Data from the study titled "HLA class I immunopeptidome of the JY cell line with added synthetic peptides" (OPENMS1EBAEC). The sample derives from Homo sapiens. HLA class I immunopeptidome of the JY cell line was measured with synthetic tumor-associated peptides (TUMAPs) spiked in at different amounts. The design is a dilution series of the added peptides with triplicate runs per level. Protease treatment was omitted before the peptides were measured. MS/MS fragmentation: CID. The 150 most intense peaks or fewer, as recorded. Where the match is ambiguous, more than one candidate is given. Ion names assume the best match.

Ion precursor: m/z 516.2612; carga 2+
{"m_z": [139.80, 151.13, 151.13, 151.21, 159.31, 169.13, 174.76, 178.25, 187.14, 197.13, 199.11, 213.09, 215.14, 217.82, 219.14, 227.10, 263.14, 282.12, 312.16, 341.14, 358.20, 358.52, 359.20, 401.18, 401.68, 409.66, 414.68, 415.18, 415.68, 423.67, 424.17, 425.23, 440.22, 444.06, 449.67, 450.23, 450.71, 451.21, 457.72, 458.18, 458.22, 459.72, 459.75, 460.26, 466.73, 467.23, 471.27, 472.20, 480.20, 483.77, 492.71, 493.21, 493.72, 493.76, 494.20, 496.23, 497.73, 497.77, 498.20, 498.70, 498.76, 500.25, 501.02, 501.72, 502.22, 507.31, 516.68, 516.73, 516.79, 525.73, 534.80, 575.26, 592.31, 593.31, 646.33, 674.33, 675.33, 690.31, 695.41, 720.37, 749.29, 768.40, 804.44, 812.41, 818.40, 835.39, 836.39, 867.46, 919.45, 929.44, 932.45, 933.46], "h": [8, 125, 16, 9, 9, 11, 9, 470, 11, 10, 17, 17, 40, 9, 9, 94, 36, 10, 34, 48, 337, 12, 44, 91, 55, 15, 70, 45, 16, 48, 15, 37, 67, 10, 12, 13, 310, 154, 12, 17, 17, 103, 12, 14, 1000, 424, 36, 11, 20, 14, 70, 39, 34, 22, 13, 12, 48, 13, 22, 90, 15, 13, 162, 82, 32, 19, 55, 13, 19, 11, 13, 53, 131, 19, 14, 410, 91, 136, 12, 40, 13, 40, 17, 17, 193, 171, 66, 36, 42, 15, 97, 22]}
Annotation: 358.20 y3 +PEI, 592.31 y5 +PH, 720.37 y6 +Q, 835.39 y7 +D, 932.45 y8 +P, 466.73 y8^2+, 197.13 b2 +VP, 312.16 b3 +D, 440.22 b4 +Q, 674.33 b6 +PH, 450.71 b8^2+ +PE, 457.72 y8-18^2+, 169.13 a2, 646.33 a6, 199.11 internal-PE-28, 213.09 internal-PD, 227.10 internal-PE, 341.14 internal-PDQ, 575.26 internal-PDQPH, 359.20 y3 M+1, 451.21 b8^2+ M+1, 467.23 y8^2+ M+1, 593.31 y5 M+1, 675.33 b6 M+1, 836.39 y7 M+1, 933.46 y8 M+1
Putative peptide: VPDQPHPEI
Confidence: near certain, 99%
Theoretical neutral mass: 1030.5084 Da; Mass error: -0.5 ppm; Explained intensity: 57%; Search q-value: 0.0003; Protein match: Interferon regulatory factor 4 (IRF4, Q15306); Measured neutral mass: 1030.508 Da; Order not shown by the fragments: P5-H6, P7-E8